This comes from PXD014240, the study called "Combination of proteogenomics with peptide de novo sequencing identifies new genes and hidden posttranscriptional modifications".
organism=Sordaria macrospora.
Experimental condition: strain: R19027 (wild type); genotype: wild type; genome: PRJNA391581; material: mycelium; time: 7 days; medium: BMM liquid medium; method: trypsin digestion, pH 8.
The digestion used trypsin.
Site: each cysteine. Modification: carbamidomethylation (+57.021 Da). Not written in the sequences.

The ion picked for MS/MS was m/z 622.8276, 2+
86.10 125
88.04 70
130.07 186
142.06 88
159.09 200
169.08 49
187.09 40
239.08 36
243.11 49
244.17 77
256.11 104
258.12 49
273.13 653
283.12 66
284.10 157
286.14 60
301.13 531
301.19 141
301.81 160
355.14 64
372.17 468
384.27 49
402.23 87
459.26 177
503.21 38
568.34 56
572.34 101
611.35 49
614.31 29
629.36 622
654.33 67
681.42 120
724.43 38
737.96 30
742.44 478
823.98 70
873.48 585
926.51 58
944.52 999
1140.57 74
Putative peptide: NWAMIGLGTGPK
Match confidence: 0.99
Modifications: none; Error: +1.9 ppm; Explained intensity: 82%; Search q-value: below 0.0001; From protein: Ubiquitin-activating enzyme E1 1 (SMACR_01774, A0A8S9A3E3); Position in protein: 461-472; Species: Sordaria macrospora
Explained peaks: 244.17 (y_2) | 301.19 (y_3) | 402.23 (y_4) | 459.26 (y_5) | 572.34 (y_6) | 629.36 (y_7) | 742.44 (y_8) | 873.48 (y_9) | 944.52 (y_10) | 301.13 (b_2) | 372.17 (b_3) | 503.21 (b_4) | 611.35 (y_7-H2O) | 724.43 (y_8-H2O) | 926.51 (y_10-H2O) | 283.12 (b_2-H2O) | 284.10 (b_2-NH3) | 355.14 (b_3-NH3) | 273.13 (a_2) | 614.31 (prec-NH3^2+) | 258.12 (WA internal) | 86.10 (immonium L/I) | 159.09 (immonium W)